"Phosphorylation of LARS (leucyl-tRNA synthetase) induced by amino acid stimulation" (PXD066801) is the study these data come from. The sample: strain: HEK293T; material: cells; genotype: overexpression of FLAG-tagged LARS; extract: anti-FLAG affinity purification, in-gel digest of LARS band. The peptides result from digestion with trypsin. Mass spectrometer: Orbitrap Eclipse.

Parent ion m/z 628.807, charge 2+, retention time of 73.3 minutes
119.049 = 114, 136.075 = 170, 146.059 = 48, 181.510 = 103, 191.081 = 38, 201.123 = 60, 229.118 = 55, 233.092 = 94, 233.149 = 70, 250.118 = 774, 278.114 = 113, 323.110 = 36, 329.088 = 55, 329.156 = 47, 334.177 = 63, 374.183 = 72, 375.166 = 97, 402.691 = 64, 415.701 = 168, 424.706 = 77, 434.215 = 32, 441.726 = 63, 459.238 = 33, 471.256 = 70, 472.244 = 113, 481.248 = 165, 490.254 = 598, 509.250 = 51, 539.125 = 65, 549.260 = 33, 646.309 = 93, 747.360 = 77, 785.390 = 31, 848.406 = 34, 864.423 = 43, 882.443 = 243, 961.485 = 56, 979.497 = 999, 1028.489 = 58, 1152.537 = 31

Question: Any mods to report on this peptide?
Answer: Modifications to report: none.

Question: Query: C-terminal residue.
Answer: It is leucine or isoleucine (L/I).

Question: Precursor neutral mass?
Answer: Take the m/z, subtract 1.00728, multiply what remains by 2, and you get 1255.599 Da.

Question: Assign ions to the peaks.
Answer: 233.149 -> y2 +TL; 471.256 -> y4 +HT; 785.390 -> y6 +WQ; 882.443 -> y7 +P; 441.726 -> y7++; 979.497 -> y8 +P; 490.254 -> y8++; 278.114 -> b2 +NY; 375.166 -> b3 +P; 864.423 -> y7-H2O; 961.485 -> y8-H2O; 481.248 -> y8-H2O++; 250.118 -> a2; 509.250 -> int(PPWQ); 646.309 -> int(PPWQH); 747.360 -> int(PPWQHT); 136.075 -> immonium Y

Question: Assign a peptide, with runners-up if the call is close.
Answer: NYPPWQHTTL
Est. probability: 0.99
Other candidates: none found